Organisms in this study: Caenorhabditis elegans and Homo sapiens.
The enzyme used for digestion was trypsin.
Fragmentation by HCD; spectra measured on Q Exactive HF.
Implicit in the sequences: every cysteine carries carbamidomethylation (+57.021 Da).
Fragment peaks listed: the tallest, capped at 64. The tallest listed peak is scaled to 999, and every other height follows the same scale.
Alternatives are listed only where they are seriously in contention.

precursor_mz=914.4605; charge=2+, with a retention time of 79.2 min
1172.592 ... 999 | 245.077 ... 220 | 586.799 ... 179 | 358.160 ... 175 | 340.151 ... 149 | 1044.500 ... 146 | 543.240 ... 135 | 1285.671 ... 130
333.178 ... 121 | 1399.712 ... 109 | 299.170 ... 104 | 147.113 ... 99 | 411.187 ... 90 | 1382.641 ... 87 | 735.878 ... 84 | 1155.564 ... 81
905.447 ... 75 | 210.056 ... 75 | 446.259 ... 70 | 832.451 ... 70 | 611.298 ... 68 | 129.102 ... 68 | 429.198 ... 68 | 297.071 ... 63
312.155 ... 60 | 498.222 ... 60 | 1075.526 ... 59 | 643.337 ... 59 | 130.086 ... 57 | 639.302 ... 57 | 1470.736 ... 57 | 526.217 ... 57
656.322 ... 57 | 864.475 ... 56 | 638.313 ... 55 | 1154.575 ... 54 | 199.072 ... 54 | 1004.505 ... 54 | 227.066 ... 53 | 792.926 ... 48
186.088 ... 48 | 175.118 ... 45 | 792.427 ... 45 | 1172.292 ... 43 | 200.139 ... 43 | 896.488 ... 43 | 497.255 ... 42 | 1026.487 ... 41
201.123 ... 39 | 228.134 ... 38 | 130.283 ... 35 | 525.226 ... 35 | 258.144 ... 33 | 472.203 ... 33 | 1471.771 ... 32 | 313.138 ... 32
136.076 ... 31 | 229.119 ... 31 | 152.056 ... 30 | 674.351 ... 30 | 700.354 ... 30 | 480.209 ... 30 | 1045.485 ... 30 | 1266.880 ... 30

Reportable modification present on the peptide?
No, nothing to report.

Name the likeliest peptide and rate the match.
EDLANLPAGDRTEIGEK (99%)

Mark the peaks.
129.10 (y1-H2O), 130.09 (y1-NH3), 147.11 (y1), 186.09 (AN internal), 200.14 (NL-CO internal), 201.12 (DL-CO internal), 227.07 (b2-H2O), 228.13 (NL internal), 229.12 (DL internal), 245.08 (b2), 258.14 (y2-H2O), 299.17 (LAN internal), 333.18 (y3), 340.15 (b3-H2O), 358.16 (b3), 411.19 (b4-H2O), 429.20 (b4), 446.26 (y4), 525.23 (b5-H2O), 526.22 (b5-NH3), 543.24 (b5), 586.80 (y11^2), 638.31 (b6-H2O), 639.30 (b6-NH3), 643.34 (y12^2), 656.32 (b6), 700.35 (y13^2), 735.88 (y14^2), 792.43 (y15^2), 792.93 (y15^2+i), 832.45 (y7), 905.45 (parent-H2O^2), 1004.51 (y9), 1075.53 (y10), 1154.58 (y11-H2O), 1155.56 (y11-NH3), 1172.59 (y11), 1285.67 (y12), 1382.64 (b13), 1399.71 (y13), 1470.74 (y14)

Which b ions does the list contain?
b2, b3, b4, b5, b6 and b13.

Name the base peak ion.
The signal at m/z 1172.592 corresponds to y11, namely the last 11 residues (PAGDRTEIGEK), charge 1+.